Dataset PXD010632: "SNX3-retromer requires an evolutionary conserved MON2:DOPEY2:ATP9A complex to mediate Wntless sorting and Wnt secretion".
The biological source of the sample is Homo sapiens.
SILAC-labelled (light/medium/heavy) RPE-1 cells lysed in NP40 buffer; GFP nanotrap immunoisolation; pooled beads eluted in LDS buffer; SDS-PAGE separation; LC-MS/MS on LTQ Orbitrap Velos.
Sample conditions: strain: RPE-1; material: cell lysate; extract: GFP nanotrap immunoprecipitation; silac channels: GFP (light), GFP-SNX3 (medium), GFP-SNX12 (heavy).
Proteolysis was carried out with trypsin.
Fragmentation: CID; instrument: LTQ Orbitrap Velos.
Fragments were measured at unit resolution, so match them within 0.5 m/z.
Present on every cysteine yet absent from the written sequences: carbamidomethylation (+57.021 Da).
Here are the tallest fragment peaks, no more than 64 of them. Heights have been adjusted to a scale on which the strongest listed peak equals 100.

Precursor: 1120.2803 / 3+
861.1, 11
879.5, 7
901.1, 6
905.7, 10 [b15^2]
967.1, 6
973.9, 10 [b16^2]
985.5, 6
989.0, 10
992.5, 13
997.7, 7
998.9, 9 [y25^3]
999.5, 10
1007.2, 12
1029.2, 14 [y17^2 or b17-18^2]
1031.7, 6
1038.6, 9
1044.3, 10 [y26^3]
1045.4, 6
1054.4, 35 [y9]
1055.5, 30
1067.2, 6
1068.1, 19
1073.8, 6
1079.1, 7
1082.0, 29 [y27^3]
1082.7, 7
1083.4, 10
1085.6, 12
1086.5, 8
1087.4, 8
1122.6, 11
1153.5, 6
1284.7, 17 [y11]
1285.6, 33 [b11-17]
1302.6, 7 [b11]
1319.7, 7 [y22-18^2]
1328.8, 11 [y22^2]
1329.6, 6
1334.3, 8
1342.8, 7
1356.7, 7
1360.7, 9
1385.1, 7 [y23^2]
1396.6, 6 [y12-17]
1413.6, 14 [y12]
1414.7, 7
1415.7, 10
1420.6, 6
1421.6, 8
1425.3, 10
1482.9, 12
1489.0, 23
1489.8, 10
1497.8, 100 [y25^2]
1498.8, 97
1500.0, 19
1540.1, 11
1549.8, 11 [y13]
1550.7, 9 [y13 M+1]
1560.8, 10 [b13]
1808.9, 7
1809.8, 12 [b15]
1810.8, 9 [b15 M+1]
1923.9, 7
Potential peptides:
  DIK(+8)PQLELIEDEEK(+8)LK(+8)ETEPVEAYVIQK(+8), probability 0.90
Modifications: a heavy SILAC label on K3, a heavy SILAC label on K14, a heavy SILAC label on K16 and a heavy SILAC label on K28 | Chemical formula: C125[13C]24H244N26[15N]8O51 | Monoisotopic mass: 3357.8113 Da | Matched intensity: 42% | Cleavages seen: 11 of 27 | Protein's organism: Homo sapiens | Order taken from the database: P4-Q5, E7-D11, K14-L15, T18-E19, P20-K28